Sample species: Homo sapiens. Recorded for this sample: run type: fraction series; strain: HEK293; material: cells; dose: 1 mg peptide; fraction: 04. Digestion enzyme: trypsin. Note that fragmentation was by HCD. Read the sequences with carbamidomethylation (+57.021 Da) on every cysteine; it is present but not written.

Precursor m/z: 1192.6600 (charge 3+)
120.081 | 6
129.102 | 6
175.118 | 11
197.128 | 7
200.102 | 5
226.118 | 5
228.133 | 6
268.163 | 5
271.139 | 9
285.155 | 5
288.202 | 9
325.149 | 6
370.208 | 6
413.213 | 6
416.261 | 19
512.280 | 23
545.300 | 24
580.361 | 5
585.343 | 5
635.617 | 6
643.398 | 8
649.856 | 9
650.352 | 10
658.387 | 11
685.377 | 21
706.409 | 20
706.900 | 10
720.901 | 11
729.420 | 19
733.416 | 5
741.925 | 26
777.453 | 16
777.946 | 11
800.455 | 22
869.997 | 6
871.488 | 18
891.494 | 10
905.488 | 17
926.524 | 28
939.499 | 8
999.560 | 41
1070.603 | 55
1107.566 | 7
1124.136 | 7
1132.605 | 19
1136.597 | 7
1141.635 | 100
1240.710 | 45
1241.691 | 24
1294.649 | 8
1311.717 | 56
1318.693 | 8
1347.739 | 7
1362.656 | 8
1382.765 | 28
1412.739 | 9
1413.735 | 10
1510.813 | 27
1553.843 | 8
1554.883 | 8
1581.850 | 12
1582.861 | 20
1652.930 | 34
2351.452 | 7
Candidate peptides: {"LPVSLAGHPVVAAQAAAVQAAAAQAAVAAQAAALEQLR via the M+1 peak": "very likely"}
Mods: none; Calculated monoisotopic mass: 3573.9743 Da; Source protein: AT-rich interactive domain-containing protein 3A (ARID3A, Q99856); Protein's organism: Homo sapiens; Residues whose order the peaks leave open: L1-A15, Q19-A20
Peak labels: y1 = 175.118, internal PV = 197.128, internal AQ = 200.102, internal VQ = 228.133, internal AAQ = 271.139, internal AAAA = 285.155, y2 = 288.202, internal VAAQ = 370.208, y3 = 416.261, y4 = 545.300, y5 = 658.387, b15(2+) = 706.409, y6 = 729.420, b16-NH3(2+) = 733.416, b16(2+) = 741.925, b17(2+) = 777.453, y7 = 800.455, y8 = 871.488, b20(2+) = 926.524, y9 = 999.560, y10 = 1070.603, b25-NH3(2+) = 1124.136, y11 = 1141.635, y12 = 1240.710, y13 = 1311.717, y14 = 1382.765, y15 = 1510.813, y16 = 1581.850, y16 isotope = 1582.861, b18 = 1652.930